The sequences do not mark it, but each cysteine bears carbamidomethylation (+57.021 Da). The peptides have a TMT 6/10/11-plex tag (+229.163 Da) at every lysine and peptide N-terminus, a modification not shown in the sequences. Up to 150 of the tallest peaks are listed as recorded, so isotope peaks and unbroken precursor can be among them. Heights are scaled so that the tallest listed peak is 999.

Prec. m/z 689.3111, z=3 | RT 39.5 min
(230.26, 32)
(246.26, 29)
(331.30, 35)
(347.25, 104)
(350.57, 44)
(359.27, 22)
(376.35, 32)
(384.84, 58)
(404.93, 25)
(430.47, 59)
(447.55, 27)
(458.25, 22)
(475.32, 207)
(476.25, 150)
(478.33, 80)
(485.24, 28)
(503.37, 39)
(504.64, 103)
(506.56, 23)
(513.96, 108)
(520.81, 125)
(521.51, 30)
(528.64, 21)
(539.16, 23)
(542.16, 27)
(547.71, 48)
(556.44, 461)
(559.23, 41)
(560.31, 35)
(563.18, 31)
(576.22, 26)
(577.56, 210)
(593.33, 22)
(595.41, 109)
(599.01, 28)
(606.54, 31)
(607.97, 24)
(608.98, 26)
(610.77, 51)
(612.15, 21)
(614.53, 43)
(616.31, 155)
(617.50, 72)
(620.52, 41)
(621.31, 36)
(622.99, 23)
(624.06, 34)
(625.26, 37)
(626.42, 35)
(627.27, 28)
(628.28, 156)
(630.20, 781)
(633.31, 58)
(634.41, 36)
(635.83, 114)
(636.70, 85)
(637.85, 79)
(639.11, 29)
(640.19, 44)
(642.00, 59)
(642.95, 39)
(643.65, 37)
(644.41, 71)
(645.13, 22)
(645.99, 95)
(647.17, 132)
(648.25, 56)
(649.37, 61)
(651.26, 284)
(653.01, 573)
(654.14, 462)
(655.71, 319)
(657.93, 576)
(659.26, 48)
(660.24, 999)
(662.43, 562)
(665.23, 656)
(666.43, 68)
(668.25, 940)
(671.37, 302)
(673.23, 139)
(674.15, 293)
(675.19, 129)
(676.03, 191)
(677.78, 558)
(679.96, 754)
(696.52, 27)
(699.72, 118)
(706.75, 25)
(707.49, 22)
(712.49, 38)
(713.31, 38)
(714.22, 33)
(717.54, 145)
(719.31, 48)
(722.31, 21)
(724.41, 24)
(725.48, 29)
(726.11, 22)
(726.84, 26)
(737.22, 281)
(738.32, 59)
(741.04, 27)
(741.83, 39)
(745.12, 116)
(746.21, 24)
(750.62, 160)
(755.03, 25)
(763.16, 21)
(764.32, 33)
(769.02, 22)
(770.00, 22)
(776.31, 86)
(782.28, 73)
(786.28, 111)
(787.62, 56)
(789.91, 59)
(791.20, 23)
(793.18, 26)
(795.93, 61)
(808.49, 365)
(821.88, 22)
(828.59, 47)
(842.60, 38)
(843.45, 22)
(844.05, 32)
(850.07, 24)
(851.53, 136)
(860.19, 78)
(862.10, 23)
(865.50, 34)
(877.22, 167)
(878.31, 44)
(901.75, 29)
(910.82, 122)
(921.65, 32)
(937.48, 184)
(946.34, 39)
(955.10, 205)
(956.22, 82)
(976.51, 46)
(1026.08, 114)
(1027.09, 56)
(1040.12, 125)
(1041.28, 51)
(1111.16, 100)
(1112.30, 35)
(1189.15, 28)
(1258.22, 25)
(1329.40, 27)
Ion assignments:
mz,ion
347.25,y3
475.32,a3
478.33,y8²⁺
504.64,y9-H2O²⁺
513.96,y9²⁺
520.81,b7²⁺
556.44,b8²⁺
595.41,y10²⁺
616.31,b4
617.50,b4 iso1
630.20,b9²⁺
665.23,b10²⁺
737.22,y6
738.32,y6 iso1
745.12,b11²⁺
808.49,y7
851.53,b13-H2O²⁺
877.22,b6
878.31,b6 iso1
910.82,b14²⁺
937.48,b15-H2O²⁺
Top hit: SGEITCYAM[Oxidation]ACTETAR (99%)
PTMs: oxidation on M9
Formula: C80[13C]4H137N22[15N]O31S3
Monoisotopic mass: 2064.9118 Da
Mass error: -0.1 ppm
Bonds covered: 9 of 15
Source protein: Tudor domain-containing protein 7 (TDRD7, Q8NHU6)
Location: 67-82
Organism: Homo sapiens
Order not shown by the fragments: S1-I4, T5-C6, T12-E13, A15-R16

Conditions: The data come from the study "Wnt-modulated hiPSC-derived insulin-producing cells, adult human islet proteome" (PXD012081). The sample is from Homo sapiens. Sample details: run type: fraction series; material: hiPSC-derived pancreatic endocrine cells and adult pancreatic islets (mixed in TMT pool); extract: basic pH reversed-phase peptide fraction. The protein sample was treated with trypsin for digestion. Acquired on Orbitrap Fusion with CID. Expect fragment mass errors of up to 0.5 m/z.